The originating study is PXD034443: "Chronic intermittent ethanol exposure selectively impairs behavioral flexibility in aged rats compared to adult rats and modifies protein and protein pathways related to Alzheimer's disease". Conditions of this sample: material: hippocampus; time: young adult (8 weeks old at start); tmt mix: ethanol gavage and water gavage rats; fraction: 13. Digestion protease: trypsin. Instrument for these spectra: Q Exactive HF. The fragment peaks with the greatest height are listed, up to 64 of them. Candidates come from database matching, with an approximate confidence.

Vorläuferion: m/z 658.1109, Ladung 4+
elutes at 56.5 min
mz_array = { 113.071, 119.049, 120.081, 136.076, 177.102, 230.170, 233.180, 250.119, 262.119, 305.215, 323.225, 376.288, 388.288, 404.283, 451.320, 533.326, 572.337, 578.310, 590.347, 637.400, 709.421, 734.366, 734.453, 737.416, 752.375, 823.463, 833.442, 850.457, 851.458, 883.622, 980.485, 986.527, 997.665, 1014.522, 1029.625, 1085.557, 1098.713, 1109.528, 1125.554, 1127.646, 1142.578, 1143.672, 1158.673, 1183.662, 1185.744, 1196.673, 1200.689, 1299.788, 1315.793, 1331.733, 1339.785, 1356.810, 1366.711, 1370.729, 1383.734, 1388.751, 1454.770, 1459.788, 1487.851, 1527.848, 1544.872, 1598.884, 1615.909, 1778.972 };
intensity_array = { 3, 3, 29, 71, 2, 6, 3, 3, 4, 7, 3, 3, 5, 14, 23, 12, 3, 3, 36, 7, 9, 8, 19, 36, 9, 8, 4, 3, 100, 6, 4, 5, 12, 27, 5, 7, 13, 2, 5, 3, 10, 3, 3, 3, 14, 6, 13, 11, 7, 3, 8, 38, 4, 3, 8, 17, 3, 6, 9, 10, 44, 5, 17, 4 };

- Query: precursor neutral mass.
  M = (m/z − 1.00728) × 4 = 2628.414 Da.

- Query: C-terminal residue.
  K, lysine.

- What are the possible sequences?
  [TMTpro]-VEGFNYAGMGNSTNK[TMTpro]K[TMTpro]
Match confidence: very high, 99%

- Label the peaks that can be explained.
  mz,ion
120.081,Imm-F
136.076,Imm-Y
262.119,FN internal
305.215,whole tag
376.288,a1
404.283,b1
451.320,y1
533.326,b2
572.337,b3-18
590.347,b3
709.421,a4
737.416,b4
823.463,a5
833.442,b5-18
851.458,b5
883.622,y2
986.527,a6
997.665,y3
1014.522,b6
1085.557,b7
1098.713,y4
1125.554,b8-17
1142.578,b8
1185.744,y5
1299.788,y6
1339.785,y7-17
1356.810,y7
1487.851,y8
1527.848,y9-17
1544.872,y9
1598.884,y10-17
1615.909,y10
1778.972,y11

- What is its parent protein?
  ATP-dependent RNA helicase A (Dhx9, A0A8I6ABZ7), residues 40 to 55.

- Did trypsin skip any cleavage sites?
  The number of missed sites is 1: after K15.

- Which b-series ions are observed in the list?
  b1, b2, b3, b4, b5, b6, b7 and b8.

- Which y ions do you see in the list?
  y1, y2, y3, y4, y5, y6, y7, y8, y9, y10 and y11.